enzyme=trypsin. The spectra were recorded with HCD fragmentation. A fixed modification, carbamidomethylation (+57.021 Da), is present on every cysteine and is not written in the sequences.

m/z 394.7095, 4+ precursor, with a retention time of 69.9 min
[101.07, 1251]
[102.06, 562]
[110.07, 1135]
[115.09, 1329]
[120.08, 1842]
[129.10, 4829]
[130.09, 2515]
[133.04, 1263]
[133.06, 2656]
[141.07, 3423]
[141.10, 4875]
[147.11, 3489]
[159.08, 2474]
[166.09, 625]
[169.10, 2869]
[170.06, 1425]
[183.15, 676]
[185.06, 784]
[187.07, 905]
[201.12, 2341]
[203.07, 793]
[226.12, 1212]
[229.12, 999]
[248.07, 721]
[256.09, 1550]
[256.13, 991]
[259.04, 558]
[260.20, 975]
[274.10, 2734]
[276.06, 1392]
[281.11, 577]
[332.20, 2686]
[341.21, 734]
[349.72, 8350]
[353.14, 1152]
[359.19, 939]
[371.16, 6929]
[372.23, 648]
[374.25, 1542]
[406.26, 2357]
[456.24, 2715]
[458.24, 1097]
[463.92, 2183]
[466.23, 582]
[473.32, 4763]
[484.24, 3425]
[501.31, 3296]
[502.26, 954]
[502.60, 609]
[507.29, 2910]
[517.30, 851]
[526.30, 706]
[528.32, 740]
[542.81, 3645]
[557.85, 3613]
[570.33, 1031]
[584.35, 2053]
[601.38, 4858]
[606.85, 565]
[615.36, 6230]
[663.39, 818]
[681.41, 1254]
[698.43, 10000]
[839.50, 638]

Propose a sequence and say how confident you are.
ADCDISRLKEQLK
Posterior probability: 0.99

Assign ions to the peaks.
[(101.07, "immonium Q"), (102.06, "immonium E"), (129.10, "y1-H2O"), (130.09, "y1-NH3"), (133.04, "immonium C(cam)"), (147.11, "y1"), (159.08, "a2"), (187.07, "b2"), (260.20, "y2"), (372.23, "y9³⁺"), (463.92, "y11³⁺"), (501.31, "y8²⁺"), (517.30, "y4"), (557.85, "y9²⁺"), (606.85, "y10-NH3²⁺"), (615.36, "y10²⁺")]

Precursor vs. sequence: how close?
By calculation the m/z is 394.7094, which means an error of +0.2 ppm.